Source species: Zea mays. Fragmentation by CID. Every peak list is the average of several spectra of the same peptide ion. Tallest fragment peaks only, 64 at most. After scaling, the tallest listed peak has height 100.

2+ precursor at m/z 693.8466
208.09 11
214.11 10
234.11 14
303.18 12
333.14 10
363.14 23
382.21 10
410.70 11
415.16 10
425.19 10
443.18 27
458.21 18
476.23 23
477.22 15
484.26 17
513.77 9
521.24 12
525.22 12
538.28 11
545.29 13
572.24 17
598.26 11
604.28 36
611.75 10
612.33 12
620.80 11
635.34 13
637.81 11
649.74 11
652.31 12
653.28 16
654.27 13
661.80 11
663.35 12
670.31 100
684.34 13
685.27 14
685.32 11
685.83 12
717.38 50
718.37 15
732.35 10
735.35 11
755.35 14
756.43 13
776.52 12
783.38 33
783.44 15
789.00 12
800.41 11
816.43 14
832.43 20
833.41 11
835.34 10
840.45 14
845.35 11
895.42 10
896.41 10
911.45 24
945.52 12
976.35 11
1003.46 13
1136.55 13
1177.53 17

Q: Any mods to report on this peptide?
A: No modification to report.

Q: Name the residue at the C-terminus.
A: Serine [S].

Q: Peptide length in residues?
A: The peptide is 13 residues long.

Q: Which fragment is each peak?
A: [(234.11, "y3"), (363.14, "y4"), (476.23, "y5"), (604.28, "y6"), (717.38, "y7"), (816.43, "y8"), (443.18, "b4"), (670.31, "b6"), (783.38, "b7"), (911.45, "b8"), (458.21, "y5-H2O"), (425.19, "b4-H2O"), (652.31, "b6-H2O"), (653.28, "b6-NH3"), (1136.55, "b10-NH3"), (685.32, "precursor-NH3 2+"), (484.26, "internal LQLE"), (654.27, "b6-NH3 iso1"), (685.83, "precursor-NH3 2+ iso1")]

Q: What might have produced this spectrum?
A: GQQEQVLQLEAGS
Chance of being right: 0.99

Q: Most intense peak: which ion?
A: The signal at m/z 670.31 corresponds to b6, namely the first 6 residues (GQQEQV), charge 1+.